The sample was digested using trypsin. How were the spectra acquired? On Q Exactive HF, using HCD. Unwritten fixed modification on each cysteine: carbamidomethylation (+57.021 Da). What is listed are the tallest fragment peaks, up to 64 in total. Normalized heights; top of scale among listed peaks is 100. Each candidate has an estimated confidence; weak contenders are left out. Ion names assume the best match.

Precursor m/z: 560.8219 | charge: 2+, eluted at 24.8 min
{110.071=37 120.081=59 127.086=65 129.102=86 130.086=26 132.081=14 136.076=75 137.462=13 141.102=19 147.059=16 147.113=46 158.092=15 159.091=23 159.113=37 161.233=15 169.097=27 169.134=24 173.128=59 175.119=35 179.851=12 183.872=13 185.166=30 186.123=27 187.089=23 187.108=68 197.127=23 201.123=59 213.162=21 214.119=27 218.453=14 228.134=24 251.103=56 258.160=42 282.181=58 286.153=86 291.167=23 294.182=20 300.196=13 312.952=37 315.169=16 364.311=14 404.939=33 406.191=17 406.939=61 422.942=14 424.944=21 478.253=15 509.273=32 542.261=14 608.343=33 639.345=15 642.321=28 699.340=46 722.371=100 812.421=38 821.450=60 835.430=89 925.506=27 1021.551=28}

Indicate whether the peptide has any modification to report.
No, there is none to report.

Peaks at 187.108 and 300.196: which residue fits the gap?
Subtraction gives 113.088, which matches the residue mass of leucine or isoleucine (L/I) (113.084).

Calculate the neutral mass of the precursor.
1119.629 Da, obtained as 2 × (m/z − 1.00728).

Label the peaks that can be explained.
147.11 y_1 +K, 294.18 y_2 +F, 509.27 y_4 +NT, 608.34 y_5 +V, 722.37 y_6 +N, 821.45 y_7 +V, 1021.55 y_9 +SL, 187.11 b_2 +VS, 300.20 b_3 +L, 129.10 y_1-H2O, 130.09 y_1-NH3, 169.10 b_2-H2O, 282.18 b_3-H2O, 159.11 a_2, 315.17 internal VNT, 120.08 immonium F

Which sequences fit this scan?
VSLVNVNTFK (very strong, 99%)

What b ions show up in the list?
b2 and b3.